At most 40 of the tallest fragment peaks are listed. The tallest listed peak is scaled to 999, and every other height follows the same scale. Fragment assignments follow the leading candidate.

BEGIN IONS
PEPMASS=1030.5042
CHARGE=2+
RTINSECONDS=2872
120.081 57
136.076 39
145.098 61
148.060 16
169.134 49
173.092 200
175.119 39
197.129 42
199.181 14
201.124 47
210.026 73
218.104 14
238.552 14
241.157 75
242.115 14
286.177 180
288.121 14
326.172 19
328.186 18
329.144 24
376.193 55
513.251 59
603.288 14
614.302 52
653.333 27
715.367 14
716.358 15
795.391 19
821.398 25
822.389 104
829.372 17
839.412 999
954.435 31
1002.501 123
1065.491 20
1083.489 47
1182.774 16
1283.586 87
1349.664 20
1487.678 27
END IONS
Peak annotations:
175.119	y1
376.193	y3
513.251	y4
614.302	y5
839.412	y7
954.435	y8
1083.489	y9
1283.586	y11
1487.678	y13
173.092	b2
286.177	b3
821.398	y7-H2O
822.389	y7-NH3
145.098	a2
201.124	int(LS)
120.081	immonium F
Rank 1: TALLSSGFSLEDPQTHSNR
Est. probability: 99%
Competing matches: none in contention
Molecular formula: C87H138N26O32
Calculated mass: 2058.9970 Da
Precursor error: -1.6 ppm
Matched intensity: 74%
Protein match: Heat shock protein HSP 90-beta (Hsp90ab1, P11499)
Protein positions: 661-679
Species: Mus musculus
Neutral mass: 2058.994 Da
Peptide ends: one end was not made by the enzyme
Order not shown by the fragments: T1-A2, L4-S6, G7-F8, S9-L10, P13-Q14, S17-N18

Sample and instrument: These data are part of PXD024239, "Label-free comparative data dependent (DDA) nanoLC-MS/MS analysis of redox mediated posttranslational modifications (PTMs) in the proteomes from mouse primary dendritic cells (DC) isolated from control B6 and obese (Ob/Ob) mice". Organism: Mus musculus. Digested with trypsin. The mass spectrometer used for acquisition was Q Exactive HF.